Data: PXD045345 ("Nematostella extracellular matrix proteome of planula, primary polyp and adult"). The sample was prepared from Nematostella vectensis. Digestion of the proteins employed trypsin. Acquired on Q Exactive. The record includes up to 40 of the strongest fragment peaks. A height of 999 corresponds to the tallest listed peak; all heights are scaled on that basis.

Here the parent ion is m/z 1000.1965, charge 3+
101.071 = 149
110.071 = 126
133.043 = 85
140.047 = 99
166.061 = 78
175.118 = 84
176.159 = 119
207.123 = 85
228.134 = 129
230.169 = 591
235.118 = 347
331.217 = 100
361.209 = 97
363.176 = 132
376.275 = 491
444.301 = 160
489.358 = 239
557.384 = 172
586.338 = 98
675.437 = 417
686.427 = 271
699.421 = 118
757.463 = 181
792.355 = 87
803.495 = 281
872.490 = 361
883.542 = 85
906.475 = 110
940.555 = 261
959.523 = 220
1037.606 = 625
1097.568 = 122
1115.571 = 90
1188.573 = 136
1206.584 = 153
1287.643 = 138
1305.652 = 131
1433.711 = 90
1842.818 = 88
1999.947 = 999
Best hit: [TMT6plex]-TLLEADSC[Carbamidomethyl]SVQVSDVQPHQWIK[TMT6plex] - high, 99%
Mods: a TMT 6/10/11-plex tag on the N-terminus, carbamidomethylation on C8 and a TMT 6/10/11-plex tag on K22
Precursor mass error: +1.4 ppm
Cleavages seen: 16 of 21
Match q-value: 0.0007
From protein: Aminopeptidase (NEMVEDRAFT_v1g240852, A7RUV9)
Protein's organism: Nematostella vectensis
Precursor neutral mass: 2997.568 Da
Order not shown by the fragments: C8-S9, V12-Q16
Fragment annotation: immonium Q = 101.07 | immonium H = 110.07 | immonium C(cam) = 133.04 | int(PH-CO) = 207.12 | int(VQ) = 228.13 | tag ion = 230.17 | int(PH) = 235.12 | b1 = 331.22 | int(QPH) = 363.18 | y1 = 376.28 | b2 = 444.30 | y2 = 489.36 | b3 = 557.38 | y3 = 675.44 | b4 = 686.43 | b5 = 757.46 | y4 = 803.50 | b6 = 872.49 | y5 = 940.56 | b7 = 959.52 | y6 = 1037.61 | b9-H2O = 1188.57 | b9 = 1206.58 | b10-H2O = 1287.64 | b10 = 1305.65 | b11 = 1433.71